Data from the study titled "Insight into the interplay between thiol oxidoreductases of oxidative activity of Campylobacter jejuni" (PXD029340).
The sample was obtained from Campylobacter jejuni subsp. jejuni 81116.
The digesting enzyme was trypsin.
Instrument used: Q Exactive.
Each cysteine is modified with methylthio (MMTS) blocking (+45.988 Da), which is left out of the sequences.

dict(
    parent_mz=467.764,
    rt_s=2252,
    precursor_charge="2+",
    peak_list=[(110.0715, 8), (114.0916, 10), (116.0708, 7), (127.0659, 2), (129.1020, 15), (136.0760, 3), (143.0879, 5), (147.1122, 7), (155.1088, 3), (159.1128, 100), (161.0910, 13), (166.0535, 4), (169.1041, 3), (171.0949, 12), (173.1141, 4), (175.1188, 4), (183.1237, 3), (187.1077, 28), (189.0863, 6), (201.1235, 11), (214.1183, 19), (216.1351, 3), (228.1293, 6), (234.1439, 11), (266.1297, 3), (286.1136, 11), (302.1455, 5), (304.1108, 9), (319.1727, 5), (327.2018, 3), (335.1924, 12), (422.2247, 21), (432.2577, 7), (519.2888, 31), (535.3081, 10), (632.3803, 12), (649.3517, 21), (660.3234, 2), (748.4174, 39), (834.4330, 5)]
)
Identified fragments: y1 147.11; y2 234.14; y3 335.19; y4 422.22; y5 535.31; y6 649.35; y7 748.42; b2 187.11; y1-H2O 129.10; y2-H2O 216.14; a2 159.11; int IS 201.12; int VN 214.12; int VNI 327.20
Possible peptides:
1. SVVNISTSK	0.99
Matched intensity: 62% | Precursor neutral mass: 933.513 Da | Order not shown by the fragments: S1-V2
Likely co-fragmented peptide: TSDISLSGR/2 at m/z 468.24, with y1 175.12; b2 189.09; y3 319.17; y4 432.26; y5 519.29; y8 834.43